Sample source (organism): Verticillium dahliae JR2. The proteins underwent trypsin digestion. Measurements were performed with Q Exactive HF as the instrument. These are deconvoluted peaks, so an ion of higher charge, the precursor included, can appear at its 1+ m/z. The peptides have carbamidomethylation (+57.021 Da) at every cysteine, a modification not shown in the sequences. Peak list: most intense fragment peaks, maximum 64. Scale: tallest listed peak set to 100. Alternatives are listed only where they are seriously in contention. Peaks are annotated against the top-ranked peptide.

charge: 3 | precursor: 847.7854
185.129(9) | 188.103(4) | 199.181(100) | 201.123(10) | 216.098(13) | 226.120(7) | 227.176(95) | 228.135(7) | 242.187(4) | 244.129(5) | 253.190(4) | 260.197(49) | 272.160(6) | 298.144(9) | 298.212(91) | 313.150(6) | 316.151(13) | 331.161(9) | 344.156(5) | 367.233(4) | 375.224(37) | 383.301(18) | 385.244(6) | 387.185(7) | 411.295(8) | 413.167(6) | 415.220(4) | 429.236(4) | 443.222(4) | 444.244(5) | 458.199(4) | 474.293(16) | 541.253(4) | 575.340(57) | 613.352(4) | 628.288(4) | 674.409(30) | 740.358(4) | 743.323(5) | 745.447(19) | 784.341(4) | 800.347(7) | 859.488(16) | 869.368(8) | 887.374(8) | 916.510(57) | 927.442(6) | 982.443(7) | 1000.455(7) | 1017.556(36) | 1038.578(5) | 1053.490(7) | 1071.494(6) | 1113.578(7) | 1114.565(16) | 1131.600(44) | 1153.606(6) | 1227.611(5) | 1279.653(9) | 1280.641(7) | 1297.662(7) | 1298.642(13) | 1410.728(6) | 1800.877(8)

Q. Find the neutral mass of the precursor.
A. That works out to 2540.334 Da: (m/z − 1.00728) × 3.

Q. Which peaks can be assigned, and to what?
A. y2 +LK (260.197) | y3 +D (375.224) | y4 +V (474.293) | y5 +T (575.340) | y6 +V (674.409) | y7 +A (745.447) | y8 +N (859.488) | y9 +G (916.510) | y10 +T (1017.556) | y11 +N (1131.600) | b2 +LL (227.176) | b3 +A (298.212) | b4 +I (411.295) | b6 +SD (613.352) | b10 (1038.578) | b11 +D (1153.606) | b13 +GS (1297.662) | y2-H2O (242.187) | y11-NH3 (1114.565) | b13-H2O (1279.653) | b13-NH3 (1280.641) | a2 (199.181) | a4 (383.301) | int LA (185.129) | int NT-CO (188.103) | int IS (201.123) | int NT (216.098) | int LN (228.135) | int DK (244.129) | int AIS (272.160) | int SDK-H2O (313.150) | int ISD (316.151) | int SDK (331.161) | int TGNA (344.156) | int LAIS (385.244) | int AISD (387.185) | int PAED (413.167) | int VTVD (415.220) | int TVDL (429.236) | int ISDK (444.244)

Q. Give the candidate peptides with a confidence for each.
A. LLAISDKPAEDGSLNTGNAVTVDLK
Match confidence: 0.99
Not ruled out: n/a